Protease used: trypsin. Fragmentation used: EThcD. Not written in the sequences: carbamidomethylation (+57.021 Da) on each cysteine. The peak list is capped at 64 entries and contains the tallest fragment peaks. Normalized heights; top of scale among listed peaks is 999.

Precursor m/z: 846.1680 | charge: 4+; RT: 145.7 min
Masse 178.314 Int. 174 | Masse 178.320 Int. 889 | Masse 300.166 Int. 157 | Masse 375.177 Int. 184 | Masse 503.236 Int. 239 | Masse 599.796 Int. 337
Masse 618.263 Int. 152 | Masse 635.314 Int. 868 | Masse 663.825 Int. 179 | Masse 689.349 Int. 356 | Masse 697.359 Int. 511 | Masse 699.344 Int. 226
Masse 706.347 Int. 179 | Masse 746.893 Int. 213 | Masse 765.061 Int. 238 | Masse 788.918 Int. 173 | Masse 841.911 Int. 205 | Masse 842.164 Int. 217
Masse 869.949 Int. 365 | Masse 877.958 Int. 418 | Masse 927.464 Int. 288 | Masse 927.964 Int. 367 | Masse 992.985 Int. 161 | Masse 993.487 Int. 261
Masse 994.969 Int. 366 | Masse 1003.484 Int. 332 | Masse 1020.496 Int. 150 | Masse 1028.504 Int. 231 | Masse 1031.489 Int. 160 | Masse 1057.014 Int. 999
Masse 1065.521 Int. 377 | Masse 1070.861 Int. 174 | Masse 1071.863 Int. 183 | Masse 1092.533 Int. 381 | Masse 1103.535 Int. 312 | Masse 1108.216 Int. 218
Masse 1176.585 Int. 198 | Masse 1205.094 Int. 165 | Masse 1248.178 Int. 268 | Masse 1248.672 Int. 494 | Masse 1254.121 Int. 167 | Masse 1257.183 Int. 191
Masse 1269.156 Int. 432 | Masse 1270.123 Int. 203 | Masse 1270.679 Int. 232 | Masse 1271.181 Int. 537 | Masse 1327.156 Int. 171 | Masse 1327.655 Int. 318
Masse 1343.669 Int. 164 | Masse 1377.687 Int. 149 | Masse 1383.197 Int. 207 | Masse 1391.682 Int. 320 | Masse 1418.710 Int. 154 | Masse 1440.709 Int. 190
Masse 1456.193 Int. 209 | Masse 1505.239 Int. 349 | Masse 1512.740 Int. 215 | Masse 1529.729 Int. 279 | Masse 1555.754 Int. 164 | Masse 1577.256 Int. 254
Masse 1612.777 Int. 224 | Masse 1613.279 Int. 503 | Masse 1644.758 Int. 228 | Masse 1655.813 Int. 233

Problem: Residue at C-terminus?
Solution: Arginine [R].

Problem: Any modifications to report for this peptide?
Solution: No reportable modification.

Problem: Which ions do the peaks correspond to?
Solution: {"697.359": "y11++", "746.893": "y12++ +V", "877.958": "y14++ +YV", "992.985": "y16++ +DD", "1028.504": "y17++ +A", "1057.014": "y18++ +G", "1092.533": "y19++ +A", "1327.156": "y24++", "1512.740": "y27++ +QDK", "1070.861": "y28+++ +W", "1377.687": "z11", "689.349": "z11++", "869.949": "z14++ +YVV", "927.464": "z15++ +D", "1020.496": "z17++ +AD", "1176.585": "z21++", "1205.094": "z22++ +G", "1383.197": "z25++ +KVE", "1440.709": "z26++ +D", "1065.521": "z28+++ +WQ", "1103.535": "z29+++ +N", "599.796": "b11++", "635.314": "b12++ +A", "663.825": "b13++ +G", "699.344": "b14++ +A", "994.969": "b19++", "706.347": "b20+++ +K", "375.177": "c3 +GNW", "503.236": "c4 +Q", "618.263": "c5 +D", "1031.489": "c9", "1343.669": "c13", "1529.729": "c15 +AD", "1644.758": "c16 +D", "1003.484": "c19++ +YVV", "1391.682": "c25++", "1456.193": "c26++ +E", "1577.256": "c28++ +LE", "1612.777": "c29++ +A", "841.911": "parent-NH3++++", "842.164": "parent-NH3++++ isotope", "927.964": "z15++ isotope", "993.487": "y16++ isotope", "1327.655": "y24++ isotope", "1613.279": "c29++ isotope"}

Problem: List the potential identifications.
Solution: GNWQDKVEGLAAGADDYVVKPFQFEELEAR
Reliability: confident

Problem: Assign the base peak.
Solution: That's y18++ at m/z 1057.014, in other words the last 18 residues (GADDYVVKPFQFEELEAR), charge 2+.